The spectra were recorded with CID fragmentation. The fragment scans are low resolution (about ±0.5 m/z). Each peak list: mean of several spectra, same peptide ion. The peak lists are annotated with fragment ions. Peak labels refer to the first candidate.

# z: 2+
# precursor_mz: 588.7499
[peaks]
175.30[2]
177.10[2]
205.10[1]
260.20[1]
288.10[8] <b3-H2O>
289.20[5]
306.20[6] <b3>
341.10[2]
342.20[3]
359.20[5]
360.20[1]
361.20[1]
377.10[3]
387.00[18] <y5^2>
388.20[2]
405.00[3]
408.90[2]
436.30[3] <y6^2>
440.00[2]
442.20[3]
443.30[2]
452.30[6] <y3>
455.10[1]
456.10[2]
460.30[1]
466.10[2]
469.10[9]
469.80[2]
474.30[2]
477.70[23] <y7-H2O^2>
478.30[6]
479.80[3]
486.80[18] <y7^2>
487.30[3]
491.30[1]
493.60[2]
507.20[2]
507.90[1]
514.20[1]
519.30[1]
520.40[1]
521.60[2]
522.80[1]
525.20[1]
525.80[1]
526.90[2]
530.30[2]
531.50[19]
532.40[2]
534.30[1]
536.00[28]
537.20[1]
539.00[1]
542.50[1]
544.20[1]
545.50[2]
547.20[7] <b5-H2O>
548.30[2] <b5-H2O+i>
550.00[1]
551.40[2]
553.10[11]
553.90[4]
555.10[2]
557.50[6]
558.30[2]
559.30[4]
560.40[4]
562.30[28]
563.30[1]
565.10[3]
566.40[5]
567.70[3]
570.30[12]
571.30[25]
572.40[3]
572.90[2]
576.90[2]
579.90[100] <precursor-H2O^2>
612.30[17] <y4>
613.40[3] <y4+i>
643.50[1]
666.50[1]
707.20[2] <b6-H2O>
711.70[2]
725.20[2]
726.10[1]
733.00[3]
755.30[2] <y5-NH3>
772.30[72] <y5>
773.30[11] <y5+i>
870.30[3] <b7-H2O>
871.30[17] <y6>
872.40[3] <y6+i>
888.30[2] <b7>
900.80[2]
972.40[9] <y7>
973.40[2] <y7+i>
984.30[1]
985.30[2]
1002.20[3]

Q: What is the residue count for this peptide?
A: 9 residues.

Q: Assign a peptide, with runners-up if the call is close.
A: GFTVC[+57.0215]C[+57.0215]YNR (99%)

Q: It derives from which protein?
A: 6-phosphogluconate dehydrogenase, decarboxylating (SPBC660.16, P78812), residues 29 to 37.